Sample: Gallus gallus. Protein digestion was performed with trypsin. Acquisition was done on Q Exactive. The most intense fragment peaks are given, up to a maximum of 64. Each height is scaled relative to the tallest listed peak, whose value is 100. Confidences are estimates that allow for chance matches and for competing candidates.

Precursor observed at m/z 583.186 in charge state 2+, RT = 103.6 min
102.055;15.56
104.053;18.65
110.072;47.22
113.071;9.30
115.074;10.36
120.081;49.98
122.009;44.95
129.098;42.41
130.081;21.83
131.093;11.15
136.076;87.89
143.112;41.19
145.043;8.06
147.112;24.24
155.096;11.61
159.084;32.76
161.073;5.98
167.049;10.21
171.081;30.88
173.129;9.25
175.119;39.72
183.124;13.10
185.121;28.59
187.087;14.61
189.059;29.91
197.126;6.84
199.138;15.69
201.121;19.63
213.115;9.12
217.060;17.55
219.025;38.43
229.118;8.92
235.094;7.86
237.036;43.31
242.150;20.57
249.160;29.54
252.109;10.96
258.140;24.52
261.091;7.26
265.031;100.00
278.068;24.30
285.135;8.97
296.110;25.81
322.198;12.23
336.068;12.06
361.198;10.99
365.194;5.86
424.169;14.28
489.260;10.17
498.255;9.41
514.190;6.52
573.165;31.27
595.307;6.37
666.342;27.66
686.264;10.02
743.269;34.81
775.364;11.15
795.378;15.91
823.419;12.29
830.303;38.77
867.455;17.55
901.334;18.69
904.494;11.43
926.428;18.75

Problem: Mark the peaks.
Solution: {"y1 +K": 147.112, "y2 +C[Methylthio]": 296.110, "y3 +Q": 424.169, "y4 +C[Methylthio]": 573.165, "y6 +GL": 743.269, "y7 +S": 830.303, "y8 +A": 901.334, "b2 +C[Methylthio]D": 265.031, "b3 +A": 336.068, "a1": 122.009, "a2": 237.036}

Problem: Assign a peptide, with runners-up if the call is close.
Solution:
* C[Methylthio]DASGLC[Methylthio]QC[Methylthio]K (0.99)

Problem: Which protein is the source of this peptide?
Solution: Basement membrane-specific heparan sulfate proteoglycan core protein (HSPG2, A0A8V0Z3S9), residues 1269 to 1278; it is shared, with other genes numbering 1.